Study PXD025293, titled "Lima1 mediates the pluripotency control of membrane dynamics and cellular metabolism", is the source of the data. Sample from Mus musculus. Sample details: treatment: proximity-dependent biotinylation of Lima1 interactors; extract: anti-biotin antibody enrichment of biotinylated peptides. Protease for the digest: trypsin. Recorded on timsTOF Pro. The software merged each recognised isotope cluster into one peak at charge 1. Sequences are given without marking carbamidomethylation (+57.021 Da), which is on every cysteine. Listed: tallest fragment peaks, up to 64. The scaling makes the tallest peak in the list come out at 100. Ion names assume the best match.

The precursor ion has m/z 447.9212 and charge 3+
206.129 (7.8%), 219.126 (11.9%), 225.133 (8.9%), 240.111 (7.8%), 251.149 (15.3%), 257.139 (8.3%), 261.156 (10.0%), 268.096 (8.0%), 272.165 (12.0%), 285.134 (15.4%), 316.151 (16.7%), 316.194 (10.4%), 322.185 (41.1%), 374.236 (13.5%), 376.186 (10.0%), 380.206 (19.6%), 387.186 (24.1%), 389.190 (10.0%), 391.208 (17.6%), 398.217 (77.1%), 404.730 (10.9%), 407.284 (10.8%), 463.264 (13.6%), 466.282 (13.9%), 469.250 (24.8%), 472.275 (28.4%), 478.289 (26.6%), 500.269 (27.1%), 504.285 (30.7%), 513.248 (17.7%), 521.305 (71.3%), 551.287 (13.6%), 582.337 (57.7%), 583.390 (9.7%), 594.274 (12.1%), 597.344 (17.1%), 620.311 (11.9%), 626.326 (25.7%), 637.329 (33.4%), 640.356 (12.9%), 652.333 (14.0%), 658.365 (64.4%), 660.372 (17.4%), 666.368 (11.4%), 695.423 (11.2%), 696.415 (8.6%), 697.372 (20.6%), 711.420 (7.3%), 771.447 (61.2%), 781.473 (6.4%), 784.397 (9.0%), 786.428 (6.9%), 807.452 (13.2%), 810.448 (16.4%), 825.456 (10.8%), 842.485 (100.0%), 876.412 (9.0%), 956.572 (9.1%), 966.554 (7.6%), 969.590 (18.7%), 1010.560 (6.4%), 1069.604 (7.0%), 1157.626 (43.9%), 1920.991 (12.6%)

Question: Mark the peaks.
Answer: 261.16 [y(2) +NK], 374.24 [y(3) +L], 521.31 [y(4) +F], 658.37 [y(5) +H], 771.45 [y(6) +L], 842.49 [y(7) +A], 478.29 [y(8)++ +L], 1157.63 [y(10) +SD], 387.19 [b(4)], 500.27 [b(5) +L], 504.29 [y(4)-NH3], 825.46 [y(7)-NH3], 472.28 [a(5)], 316.15 [internal-LSD], 322.19 [internal-ALH], 398.22 [internal-LHF], 469.25 [internal-ALHF]

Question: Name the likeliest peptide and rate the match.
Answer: ALSDLALHFLNK
Estimated probability: 0.99

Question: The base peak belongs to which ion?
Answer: mz=842.485; ion=y(7); description=the last 7 residues (ALHFLNK), charge 1+

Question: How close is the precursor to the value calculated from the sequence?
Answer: With a calculated m/z of 447.9224, the error comes to -2.6 ppm.

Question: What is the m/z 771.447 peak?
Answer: The signal at m/z 771.447 corresponds to y(6), namely the last 6 residues (LHFLNK), charge 1+.

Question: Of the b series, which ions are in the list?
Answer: b4 and b5.